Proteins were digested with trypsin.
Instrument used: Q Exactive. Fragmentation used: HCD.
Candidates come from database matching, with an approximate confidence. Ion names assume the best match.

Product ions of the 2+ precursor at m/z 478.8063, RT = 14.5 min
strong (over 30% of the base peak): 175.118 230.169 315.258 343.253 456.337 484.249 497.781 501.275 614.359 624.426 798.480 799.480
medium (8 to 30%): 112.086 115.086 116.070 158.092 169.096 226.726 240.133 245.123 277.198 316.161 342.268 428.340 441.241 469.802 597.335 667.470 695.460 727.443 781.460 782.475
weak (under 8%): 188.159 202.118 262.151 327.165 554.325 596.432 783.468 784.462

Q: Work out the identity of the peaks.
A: 112.086 -> imm R-NH3; 158.092 -> y1-NH3; 169.096 -> internal PA; 175.118 -> y1; 230.169 -> cleaved tag; 240.133 -> internal PAA; 245.123 -> y2-NH3; 262.151 -> y2; 315.258 -> a1; 316.161 -> y3-NH3; 327.165 -> internal PAAS; 343.253 -> b1; 428.340 -> a2; 456.337 -> b2; 469.802 -> p-H2O²⁺; 484.249 -> y5-NH3; 501.275 -> y5; 596.432 -> a4; 597.335 -> y6-NH3; 614.359 -> y6; 624.426 -> b4; 667.470 -> a5; 695.460 -> b5

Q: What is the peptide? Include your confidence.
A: [+229.1629]-IIPAASR
Assignment confidence: confident

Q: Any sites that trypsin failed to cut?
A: No missed cleavages.

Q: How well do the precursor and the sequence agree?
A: The error is -3.9 ppm relative to the theoretical m/z of 478.8082.